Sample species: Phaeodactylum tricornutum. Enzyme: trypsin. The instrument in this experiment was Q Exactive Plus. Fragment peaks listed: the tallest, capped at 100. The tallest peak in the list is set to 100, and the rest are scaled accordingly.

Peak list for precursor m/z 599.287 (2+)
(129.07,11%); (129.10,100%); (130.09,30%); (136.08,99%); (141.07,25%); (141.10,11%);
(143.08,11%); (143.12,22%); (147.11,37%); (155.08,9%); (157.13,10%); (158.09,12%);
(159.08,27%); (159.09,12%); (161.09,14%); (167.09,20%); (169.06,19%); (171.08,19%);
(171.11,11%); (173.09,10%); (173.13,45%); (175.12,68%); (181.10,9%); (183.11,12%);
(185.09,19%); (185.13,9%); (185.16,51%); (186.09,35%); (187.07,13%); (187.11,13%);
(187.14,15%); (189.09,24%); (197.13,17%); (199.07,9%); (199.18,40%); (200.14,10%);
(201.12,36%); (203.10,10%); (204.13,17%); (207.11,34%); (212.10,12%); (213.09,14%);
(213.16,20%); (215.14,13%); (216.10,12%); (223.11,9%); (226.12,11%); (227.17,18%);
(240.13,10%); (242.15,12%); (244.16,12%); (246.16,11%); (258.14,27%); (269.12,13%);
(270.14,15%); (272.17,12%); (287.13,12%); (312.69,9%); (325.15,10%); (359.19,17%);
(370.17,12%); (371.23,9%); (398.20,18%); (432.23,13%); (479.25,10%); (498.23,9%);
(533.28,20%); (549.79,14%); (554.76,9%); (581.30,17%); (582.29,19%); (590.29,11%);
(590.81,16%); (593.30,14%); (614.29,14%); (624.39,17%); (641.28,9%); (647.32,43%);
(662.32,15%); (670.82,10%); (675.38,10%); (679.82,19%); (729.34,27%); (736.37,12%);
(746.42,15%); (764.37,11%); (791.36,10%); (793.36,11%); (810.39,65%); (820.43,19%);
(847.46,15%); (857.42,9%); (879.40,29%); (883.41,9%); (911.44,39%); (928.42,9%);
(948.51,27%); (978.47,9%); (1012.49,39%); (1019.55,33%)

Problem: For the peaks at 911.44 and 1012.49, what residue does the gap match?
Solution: The separation is 101.05, consistent with threonine (T) at residue mass 101.05.

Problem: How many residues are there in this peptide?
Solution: A total of 10 residues.

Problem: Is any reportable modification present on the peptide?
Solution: None to report.

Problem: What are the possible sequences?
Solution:
1. ANTTYNTWAR	0.99

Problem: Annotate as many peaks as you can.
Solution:
136.08  immonium Y
175.12  y(1)
810.39  y(6)
647.32  y(5)
911.44  y(7)
1012.49  y(8)
186.09  b(2)
533.28  y(4)
169.06  b(2)-17
269.12  b(3)-18
432.23  y(3)
158.09  a(2)
159.09  immonium W
287.13  b(3)
370.17  b(4)-18
246.16  y(2)
793.36  y(6)-17
554.76  y(9)-18^2
498.23  y(8)-17^2

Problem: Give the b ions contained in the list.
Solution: b2 and b3.

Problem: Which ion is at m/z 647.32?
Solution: For m/z 647.32, the assignment is y(5): the last 5 residues (NTWAR), charge 1+.

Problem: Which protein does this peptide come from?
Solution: Uncharacterized protein (PHATRDRAFT_42871, B7FPV0), residues 379 to 388.

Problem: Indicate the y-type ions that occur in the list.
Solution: y1, y2, y3, y4, y5, y6, y7 and y8.